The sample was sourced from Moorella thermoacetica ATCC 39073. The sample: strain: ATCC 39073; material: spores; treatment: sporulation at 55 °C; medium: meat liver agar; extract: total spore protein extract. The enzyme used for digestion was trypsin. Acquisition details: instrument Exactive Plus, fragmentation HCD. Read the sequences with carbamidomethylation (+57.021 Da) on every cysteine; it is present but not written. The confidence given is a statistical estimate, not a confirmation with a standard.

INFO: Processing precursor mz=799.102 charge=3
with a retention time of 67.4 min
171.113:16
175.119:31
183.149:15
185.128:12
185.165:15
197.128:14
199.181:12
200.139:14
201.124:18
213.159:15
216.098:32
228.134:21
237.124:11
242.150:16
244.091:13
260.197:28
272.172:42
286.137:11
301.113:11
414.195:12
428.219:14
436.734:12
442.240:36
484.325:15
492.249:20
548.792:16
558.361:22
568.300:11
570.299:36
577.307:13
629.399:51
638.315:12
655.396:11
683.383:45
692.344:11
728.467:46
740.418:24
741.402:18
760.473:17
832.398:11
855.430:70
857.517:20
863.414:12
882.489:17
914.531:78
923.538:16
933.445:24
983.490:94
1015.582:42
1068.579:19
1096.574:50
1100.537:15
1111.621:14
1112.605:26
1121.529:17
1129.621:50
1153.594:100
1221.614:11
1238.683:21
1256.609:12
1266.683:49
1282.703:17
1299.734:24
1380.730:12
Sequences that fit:
1) RGLDQLGDQLGLNTGEVANAIIK - 99%
PTMs: none | Formula: C102H175N31O35 | Monoisotopic mass: 2394.2867 Da | Intensity explained: 73% | Bond coverage: 15 of 22 | Neutral mass: 2394.284 Da | Stretches of unproven order: R1-D4, G7-D8, N19-I21, I22-K23
Annotation:
260.197	y2
558.361	y5
629.399	y6
728.467	y7
857.517	y8
914.531	y9
1015.582	y10
1129.621	y11
1299.734	y13
442.240	b4
570.299	b5
683.383	b6
855.430	b8
428.219	b8 2+
983.490	b9
492.249	b9 2+
1096.574	b10
548.792	b10 2+
1153.594	b11
577.307	b11 2+
1266.683	b12
1380.730	b13
1111.621	y11-H2O
1112.605	y11-NH3
1282.703	y13-NH3
568.300	b11-H2O 2+
1068.579	a10
1238.683	a12
171.113	int. GL
185.128	int. AI
200.139	int. LN-CO
216.098	int. NT
228.134	int. LN
242.150	int. QL
244.091	int. DQ
301.113	int. GDQ
414.195	int. GLDQ